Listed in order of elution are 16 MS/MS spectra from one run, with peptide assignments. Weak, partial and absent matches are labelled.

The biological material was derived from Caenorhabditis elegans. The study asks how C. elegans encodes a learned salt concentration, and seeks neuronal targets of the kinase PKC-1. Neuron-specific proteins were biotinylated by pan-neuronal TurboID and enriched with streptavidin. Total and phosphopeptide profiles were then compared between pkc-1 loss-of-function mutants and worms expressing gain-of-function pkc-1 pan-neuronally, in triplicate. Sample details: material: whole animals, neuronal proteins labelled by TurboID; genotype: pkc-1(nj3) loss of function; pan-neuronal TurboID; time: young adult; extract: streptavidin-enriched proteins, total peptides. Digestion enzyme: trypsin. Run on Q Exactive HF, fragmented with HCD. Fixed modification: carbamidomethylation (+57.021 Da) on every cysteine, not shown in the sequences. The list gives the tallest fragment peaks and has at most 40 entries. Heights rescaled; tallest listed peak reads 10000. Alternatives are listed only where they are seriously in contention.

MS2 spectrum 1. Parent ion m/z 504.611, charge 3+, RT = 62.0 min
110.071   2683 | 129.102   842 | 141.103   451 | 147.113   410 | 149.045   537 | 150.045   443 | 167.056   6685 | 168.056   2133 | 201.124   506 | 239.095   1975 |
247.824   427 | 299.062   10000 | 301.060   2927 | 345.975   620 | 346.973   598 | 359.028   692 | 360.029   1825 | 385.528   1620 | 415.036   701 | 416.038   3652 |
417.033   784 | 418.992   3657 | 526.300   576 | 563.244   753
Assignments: no assignments
Ranked matches: no peptide assigned

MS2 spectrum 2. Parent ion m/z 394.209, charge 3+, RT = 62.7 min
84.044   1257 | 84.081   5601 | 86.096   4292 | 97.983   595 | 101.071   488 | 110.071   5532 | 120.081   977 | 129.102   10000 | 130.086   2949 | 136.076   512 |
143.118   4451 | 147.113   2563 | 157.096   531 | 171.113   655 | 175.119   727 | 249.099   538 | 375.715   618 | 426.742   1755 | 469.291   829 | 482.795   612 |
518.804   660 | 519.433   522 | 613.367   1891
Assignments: no assignments
Ranked matches: unidentified

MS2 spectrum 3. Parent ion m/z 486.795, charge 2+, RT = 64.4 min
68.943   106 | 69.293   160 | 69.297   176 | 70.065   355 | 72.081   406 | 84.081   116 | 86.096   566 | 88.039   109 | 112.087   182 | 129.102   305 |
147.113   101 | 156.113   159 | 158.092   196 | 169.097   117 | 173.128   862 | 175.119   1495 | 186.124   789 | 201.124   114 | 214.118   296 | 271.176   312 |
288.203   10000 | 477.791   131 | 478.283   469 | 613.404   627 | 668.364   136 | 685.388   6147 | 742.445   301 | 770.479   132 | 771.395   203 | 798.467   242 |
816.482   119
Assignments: no assignments
Ranked matches: not identified

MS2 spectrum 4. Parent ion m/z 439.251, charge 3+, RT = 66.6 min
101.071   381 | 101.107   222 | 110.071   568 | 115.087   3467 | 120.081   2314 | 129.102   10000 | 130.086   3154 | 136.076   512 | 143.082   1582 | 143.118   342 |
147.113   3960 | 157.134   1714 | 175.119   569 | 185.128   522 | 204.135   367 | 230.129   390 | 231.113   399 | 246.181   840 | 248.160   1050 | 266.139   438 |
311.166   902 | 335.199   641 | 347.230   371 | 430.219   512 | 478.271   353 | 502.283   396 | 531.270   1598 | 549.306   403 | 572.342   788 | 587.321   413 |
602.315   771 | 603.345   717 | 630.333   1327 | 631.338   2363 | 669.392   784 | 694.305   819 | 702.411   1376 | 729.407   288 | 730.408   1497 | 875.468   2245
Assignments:
* 147.113 = y1 +K
* 248.160 = y2 +T
* 347.230 = y3 +V
* 478.271 = y4 +M
* 549.306 = y5 +A
* 875.468 = y8 +PTQ
* 502.283 = y9 2+ +K
* 143.082 = b2 +AA
* 129.102 = y1-H2O
* 130.086 = y1-NH3
* 115.087 = a2
* 101.071 = immonium Q
* 101.107 = immonium K
Ranked matches: {"AAGLKPTQAMVTK": "99%"}
Monoisotopic mass: 1314.7330 Da
Bonds covered: 8 of 12
From protein: Myosin, essential light chain (mlc-3, P53014)
Location: 35-47

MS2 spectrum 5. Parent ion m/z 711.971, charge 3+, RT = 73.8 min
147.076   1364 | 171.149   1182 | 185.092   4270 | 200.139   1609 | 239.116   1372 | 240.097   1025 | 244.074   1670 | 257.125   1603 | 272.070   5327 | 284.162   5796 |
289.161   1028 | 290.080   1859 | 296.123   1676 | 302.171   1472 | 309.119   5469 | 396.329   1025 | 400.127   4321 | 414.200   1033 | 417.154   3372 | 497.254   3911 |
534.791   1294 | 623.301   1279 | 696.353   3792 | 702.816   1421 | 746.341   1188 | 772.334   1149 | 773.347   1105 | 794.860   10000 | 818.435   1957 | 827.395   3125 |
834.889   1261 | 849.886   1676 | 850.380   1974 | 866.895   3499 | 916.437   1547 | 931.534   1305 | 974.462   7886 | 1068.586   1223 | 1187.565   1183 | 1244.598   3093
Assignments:
* 289.161 = y2 +NR
* 497.254 = y4 +HA
* 696.353 = y6 +AQ
* 827.395 = y7 +M
* 414.200 = y7 2+
* 974.462 = y8 +F
* 1187.565 = y11 +GGV
* 1244.598 = y12 +G
* 702.816 = y13 2+ +C
* 746.341 = y14 2+ +S
* 794.860 = y15 2+ +P
* 290.080 = b2 +EC
* 849.886 = y16-H2O 2+
* 850.380 = y16-NH3 2+
* 272.070 = b2-H2O
* 400.127 = b3-H2O
* 185.092 = PS internal
* 257.125 = QQ internal
* 417.154 = CQQ internal
Ranked matches: {"ECQQPSCGGGVFMAQHANR": "99%"}
Monoisotopic mass: 2132.8939 Da
Bonds covered: 11 of 18
From protein: Ubiquitin-like protein 1-ribosomal protein eS31 fusion protein (rps-27A, P37165)
Location: 114-132

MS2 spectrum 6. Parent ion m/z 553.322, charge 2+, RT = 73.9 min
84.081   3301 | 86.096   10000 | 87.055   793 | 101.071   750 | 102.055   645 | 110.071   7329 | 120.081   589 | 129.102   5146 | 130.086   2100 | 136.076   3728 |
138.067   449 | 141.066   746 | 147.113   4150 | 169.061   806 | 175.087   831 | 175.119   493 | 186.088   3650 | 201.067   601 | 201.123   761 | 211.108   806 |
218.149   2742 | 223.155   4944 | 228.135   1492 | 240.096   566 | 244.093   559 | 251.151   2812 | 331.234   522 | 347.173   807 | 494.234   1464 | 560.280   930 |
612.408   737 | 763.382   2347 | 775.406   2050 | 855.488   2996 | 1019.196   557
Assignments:
* 147.113 = y1 +K
* 218.149 = y2 +A
* 331.234 = y3 +I
* 612.408 = y6 +PLA
* 855.488 = y8 +NE
* 251.151 = b2 +HI
* 494.234 = b4 +NE
* 775.406 = b7 +PLA
* 129.102 = y1-H2O
* 130.086 = y1-NH3
* 201.123 = y2-NH3
* 223.155 = a2
* 228.135 = IN internal
* 244.093 = NE internal
* 84.081 = immonium K-NH3
* 86.096 = immonium L/I
* 87.055 = immonium N
* 102.055 = immonium E
* 110.071 = immonium H
Ranked matches: {"HINEPLAIAK": "99%"}
Monoisotopic mass: 1104.6291 Da
Bonds covered: 5 of 9
From protein: glutamate synthase (NADH) (CELE_W07E11.1, K8F7V7)
Location: 854-863

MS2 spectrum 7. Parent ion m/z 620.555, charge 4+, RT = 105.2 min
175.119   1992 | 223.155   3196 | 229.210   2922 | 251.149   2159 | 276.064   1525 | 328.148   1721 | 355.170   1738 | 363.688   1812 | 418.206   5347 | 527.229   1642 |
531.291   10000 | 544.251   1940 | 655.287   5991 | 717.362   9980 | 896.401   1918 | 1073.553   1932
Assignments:
* 175.119 = y1 +R
* 418.206 = y3 +NE
* 531.291 = y4 +L
* 717.362 = y5 +W
* 251.149 = b2 +HI
* 527.229 = b4 +EM(ox)
* 655.287 = b5 +Q
* 328.148 = b5 2+
* 223.155 = a2
* 276.064 = CD internal
Ranked matches: {"HIEM(ox)QVLCDKHGNALWLNER": "90%"}
Monoisotopic mass: 2478.1896 Da
Bonds covered: 7 of 19
From protein: Propionyl-CoA carboxylase alpha chain, mitochondrial (pcca-1, Q19842)
Location: 255-274

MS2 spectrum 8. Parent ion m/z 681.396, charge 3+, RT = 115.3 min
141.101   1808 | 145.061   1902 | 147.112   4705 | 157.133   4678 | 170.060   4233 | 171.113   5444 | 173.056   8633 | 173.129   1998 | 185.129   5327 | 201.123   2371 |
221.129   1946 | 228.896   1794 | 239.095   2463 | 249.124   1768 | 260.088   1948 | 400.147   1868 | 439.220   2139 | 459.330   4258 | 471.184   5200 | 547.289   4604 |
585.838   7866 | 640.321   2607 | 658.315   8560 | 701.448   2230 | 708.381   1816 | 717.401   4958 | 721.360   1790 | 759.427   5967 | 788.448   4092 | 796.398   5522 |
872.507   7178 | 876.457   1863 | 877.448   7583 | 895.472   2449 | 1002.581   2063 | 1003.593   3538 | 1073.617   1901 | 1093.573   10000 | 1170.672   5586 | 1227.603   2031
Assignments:
* 147.112 = y1 +K
* 459.330 = y4 +ALK
* 701.448 = y6 +LE
* 1002.581 = y9 +SDV
* 1073.617 = y10 +A
* 1170.672 = y11 +P
* 585.838 = y11 2+
* 759.427 = b7
* 872.507 = b8 +L
Ranked matches: {"KITVTTDLPASDVLEALKK": "90%"}
Monoisotopic mass: 2041.1671 Da
Bonds covered: 7 of 18
From protein: Copper transport protein ATOX1 (cuc-1, G5EE41)
Location: 42-60

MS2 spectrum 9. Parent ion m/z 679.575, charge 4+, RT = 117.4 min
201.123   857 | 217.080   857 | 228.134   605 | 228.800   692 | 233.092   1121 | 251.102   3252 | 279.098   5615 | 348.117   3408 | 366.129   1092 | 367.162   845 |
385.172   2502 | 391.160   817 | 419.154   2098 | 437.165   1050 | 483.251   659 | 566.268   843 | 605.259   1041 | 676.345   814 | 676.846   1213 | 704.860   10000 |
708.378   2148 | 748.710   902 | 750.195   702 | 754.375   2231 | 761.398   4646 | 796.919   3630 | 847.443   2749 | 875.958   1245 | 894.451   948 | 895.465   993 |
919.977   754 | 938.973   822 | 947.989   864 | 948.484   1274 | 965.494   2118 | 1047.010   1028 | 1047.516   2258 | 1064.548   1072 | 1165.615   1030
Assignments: no assignments
Ranked matches: unassigned

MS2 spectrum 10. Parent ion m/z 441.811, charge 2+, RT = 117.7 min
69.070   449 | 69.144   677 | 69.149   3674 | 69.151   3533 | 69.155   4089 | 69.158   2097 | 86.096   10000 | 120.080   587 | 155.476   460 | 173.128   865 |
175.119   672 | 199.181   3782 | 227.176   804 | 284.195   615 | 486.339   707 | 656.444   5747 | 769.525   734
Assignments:
* 175.119 = y1 +R
* 486.339 = y4 +VLV
* 656.444 = y6 +GL
* 769.525 = y7 +L
* 227.176 = b2 +IL
* 284.195 = b3 +G
* 199.181 = a2
* 86.096 = immonium L/I
Ranked matches: {"ILGLVLVR": "85%"}
Monoisotopic mass: 881.6062 Da
Bonds covered: 5 of 7
From protein: Probable small nuclear ribonucleoprotein-associated protein B (snr-2, P91918)
Location: 66-73

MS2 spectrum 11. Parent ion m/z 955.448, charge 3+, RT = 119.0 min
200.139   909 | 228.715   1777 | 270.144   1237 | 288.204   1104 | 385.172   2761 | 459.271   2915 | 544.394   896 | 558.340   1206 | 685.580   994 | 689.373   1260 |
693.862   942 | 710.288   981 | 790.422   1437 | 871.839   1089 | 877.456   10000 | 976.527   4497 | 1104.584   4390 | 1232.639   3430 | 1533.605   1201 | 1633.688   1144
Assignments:
* 288.204 = y2 +LR
* 459.271 = y4 +GN
* 558.340 = y5 +V
* 689.373 = y6 +M
* 790.422 = y7 +T
* 877.456 = y8 +S
* 976.527 = y9 +V
* 1104.584 = y10 +Q
* 1232.639 = y11 +Q
* 710.288 = b12 2+
* 1533.605 = b13 +N
Ranked matches: {"ITNDAREDEMDENVQQVSTMVGNLR": "90%"}
Monoisotopic mass: 2863.3076 Da
Bonds covered: 11 of 24
From protein: Synaptosomal-associated protein (ric-4, A5PEW5)
Location: 166-190

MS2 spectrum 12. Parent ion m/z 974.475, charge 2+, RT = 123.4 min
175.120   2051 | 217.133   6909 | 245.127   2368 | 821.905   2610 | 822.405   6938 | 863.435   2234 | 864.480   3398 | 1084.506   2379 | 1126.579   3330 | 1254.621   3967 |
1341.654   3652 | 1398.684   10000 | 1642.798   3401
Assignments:
* 175.120 = y1 +R
* 864.480 = y8
* 1126.579 = y10 +FD
* 1254.621 = y12 +GA
* 1341.654 = y13 +S
* 1398.684 = y14 +G
* 1642.798 = y16 +PF
* 821.905 = y16 2+
* 863.435 = y17-H2O 2+
* 217.133 = PF-CO internal
* 245.127 = PF internal
Ranked matches: {"GFTPFGSGAFDTTSVTSIR": "90%"}
Monoisotopic mass: 1946.9374 Da
Bonds covered: 7 of 18
From protein: Lysozyme-like protein 1 (lys-1, O62415)
Location: 89-107

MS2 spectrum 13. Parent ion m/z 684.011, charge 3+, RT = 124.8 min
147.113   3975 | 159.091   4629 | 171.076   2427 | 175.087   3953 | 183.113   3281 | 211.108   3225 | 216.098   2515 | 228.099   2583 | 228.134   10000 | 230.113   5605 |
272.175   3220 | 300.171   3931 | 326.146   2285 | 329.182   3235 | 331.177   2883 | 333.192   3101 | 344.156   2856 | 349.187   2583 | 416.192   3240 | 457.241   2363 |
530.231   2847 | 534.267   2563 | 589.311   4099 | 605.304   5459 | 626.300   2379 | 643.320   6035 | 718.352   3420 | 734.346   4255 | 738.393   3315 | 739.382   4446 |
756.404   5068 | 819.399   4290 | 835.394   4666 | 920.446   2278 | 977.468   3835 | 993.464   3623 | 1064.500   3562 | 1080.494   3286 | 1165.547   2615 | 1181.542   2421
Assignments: no assignments
Ranked matches: not identified

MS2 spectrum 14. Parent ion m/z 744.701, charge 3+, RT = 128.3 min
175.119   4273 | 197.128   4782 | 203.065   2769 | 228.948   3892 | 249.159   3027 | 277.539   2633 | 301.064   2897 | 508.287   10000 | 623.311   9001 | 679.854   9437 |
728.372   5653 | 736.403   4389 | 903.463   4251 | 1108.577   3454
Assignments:
* 175.119 = y1 +R
* 508.287 = y4 +GYL
* 623.311 = y5 +D
* 736.403 = y6 +L
* 1108.577 = y9 +EDK
* 679.854 = y11 2+ +HL
* 903.463 = y15 2+
* 197.128 = a2
* 203.065 = SD internal
Ranked matches: {"(pyro)-QLSDGNYIHLEDKLDGYLR": "90%"}
Monoisotopic mass: 2231.0859 Da
Bonds covered: 7 of 18
From protein: AIP3 domain-containing protein (C14F11.4, B3WFT8)
Location: 187-205

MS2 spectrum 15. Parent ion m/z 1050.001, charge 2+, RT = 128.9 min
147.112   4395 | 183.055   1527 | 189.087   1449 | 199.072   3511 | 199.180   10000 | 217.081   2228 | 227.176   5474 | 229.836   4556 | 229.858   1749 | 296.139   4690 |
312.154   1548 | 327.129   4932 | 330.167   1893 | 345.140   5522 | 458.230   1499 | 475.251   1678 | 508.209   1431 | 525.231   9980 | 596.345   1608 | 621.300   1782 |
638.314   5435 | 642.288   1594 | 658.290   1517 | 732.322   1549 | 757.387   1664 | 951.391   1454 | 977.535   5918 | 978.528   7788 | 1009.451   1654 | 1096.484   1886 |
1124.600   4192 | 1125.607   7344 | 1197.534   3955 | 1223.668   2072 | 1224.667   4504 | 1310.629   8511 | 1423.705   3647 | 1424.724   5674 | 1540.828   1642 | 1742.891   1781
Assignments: no assignments
Ranked matches: not identified

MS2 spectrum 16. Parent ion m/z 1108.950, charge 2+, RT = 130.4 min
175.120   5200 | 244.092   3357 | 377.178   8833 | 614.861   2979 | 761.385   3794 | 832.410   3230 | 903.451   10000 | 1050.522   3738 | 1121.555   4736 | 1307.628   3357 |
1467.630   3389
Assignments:
* 175.120 = y1 +R
* 377.178 = y3 +SD
* 761.385 = y7
* 832.410 = y8 +A
* 903.451 = y9 +A
* 1050.522 = y10 +F
* 1121.555 = y11 +A
* 1307.628 = y12 +W
* 244.092 = b2 +DQ
Ranked matches: {"DQSDCGSCWAFAAAEAISDR": "90%"}
Monoisotopic mass: 2215.8899 Da
Bonds covered: 9 of 19
From protein: Cathepsin B-like cysteine proteinase 5 (cpr-5, P43509)
Location: 103-122